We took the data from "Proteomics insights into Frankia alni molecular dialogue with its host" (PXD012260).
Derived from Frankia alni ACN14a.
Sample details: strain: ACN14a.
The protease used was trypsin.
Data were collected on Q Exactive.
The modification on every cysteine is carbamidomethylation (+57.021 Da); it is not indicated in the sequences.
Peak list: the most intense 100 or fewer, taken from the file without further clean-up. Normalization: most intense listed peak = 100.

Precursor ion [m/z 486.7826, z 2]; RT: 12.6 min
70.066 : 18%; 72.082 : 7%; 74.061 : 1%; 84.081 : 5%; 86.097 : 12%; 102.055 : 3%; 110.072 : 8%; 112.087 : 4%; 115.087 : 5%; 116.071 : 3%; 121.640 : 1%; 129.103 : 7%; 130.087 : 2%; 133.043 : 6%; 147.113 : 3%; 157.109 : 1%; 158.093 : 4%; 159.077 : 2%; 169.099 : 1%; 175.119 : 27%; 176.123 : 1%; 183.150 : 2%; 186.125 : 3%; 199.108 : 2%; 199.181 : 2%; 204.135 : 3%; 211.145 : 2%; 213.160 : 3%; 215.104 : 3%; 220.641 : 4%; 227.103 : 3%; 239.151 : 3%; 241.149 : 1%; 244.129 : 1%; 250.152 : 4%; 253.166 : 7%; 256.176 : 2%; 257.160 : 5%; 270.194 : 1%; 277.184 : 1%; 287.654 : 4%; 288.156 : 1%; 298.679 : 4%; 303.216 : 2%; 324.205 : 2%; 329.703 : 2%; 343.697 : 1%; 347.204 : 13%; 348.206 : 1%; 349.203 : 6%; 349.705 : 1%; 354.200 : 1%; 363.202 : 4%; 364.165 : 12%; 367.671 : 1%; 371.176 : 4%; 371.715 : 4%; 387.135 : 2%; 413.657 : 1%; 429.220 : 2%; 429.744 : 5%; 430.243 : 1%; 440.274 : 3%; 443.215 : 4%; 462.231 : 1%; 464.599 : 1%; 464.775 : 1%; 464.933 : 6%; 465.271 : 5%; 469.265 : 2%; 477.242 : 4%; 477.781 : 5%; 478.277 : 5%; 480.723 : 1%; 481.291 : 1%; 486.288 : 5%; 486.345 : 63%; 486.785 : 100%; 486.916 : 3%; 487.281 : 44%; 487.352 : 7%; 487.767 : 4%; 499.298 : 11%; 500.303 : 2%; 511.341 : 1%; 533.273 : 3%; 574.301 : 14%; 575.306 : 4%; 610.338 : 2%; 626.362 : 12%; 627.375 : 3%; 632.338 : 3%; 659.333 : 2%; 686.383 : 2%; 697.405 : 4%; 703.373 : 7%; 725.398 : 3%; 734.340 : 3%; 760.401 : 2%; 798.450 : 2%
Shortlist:
- LRAVADATR (prob. 0.99)
Modifications: none
Calculated mass: 971.5512 Da
Intensity explained: 39%
Protein match: Uncharacterized protein (FRAAL5860, Q0RDH7)
Residues: 205-213
Protein's organism: Frankia alni
Precursor neutral mass: 971.551 Da
Residues whose order the peaks leave open: L1-R2
Peak annotations: 486.785 p++, 175.119 y1, 347.204 y3, 86.097 imm. L/I, 626.362 b6, 253.166 b2-NH3, 703.373 y7, 72.082 imm. V, 349.203 b7++, 477.781 p-H2O++, 478.277 p-NH3++, 112.087 imm. R-NH3, 697.405 b7, 158.093 y1-NH3, 533.273 y5, 632.338 y6, 798.450 b8, 256.176 b5++, 324.205 b3-NH3, 74.061 imm. T, 157.109 y1-H2O, 270.194 b2, 462.231 y4, 511.341 b5, 176.123 y1 iso1, 348.206 y3 iso1, 349.705 b7++ iso1
Likely interfering peptide: VRKDPECPLCGK (3+, m/z 486.91): 147.113 y1, 204.135 y2, 364.165 y3, 499.298 b4, 574.301 y5, 725.398 b6